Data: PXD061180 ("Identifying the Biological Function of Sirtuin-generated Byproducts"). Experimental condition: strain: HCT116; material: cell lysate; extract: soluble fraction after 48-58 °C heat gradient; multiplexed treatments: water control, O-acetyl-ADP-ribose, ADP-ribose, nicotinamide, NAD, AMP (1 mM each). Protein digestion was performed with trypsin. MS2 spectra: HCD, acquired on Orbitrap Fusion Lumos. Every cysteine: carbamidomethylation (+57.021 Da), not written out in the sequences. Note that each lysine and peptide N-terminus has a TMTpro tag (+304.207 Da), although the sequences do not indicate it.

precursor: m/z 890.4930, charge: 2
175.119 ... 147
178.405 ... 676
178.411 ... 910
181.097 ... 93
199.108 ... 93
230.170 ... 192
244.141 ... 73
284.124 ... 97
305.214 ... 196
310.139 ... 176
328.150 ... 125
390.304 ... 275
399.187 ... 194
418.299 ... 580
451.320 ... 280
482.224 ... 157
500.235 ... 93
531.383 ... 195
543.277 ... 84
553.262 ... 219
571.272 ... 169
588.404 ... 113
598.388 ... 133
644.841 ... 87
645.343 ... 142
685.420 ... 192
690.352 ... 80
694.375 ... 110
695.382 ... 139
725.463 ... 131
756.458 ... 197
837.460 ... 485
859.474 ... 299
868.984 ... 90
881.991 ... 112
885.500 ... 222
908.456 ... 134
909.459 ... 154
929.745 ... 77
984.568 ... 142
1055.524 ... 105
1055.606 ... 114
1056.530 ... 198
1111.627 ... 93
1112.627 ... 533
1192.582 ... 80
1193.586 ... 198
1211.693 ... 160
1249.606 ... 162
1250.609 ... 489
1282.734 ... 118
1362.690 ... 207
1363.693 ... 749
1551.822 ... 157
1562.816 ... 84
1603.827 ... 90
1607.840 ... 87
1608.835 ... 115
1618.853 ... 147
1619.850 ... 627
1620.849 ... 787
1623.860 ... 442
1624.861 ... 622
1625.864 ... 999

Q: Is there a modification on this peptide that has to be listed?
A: No, none.

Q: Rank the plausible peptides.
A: IIGHFFASQTAQR 99%

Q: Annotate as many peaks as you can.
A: y1 at 175.119 | intact tag at 305.214 | a1 at 390.304 | b1 at 418.299 | b2 at 531.383 | b3 at 588.404 | y6 at 690.352 | b10-NH3++ at 695.382 | b4 at 725.463 | y8 at 908.456 | y8 isotope at 909.459 | y9 at 1055.524 | y10 at 1192.582 | y11 at 1249.606 | y12 at 1362.690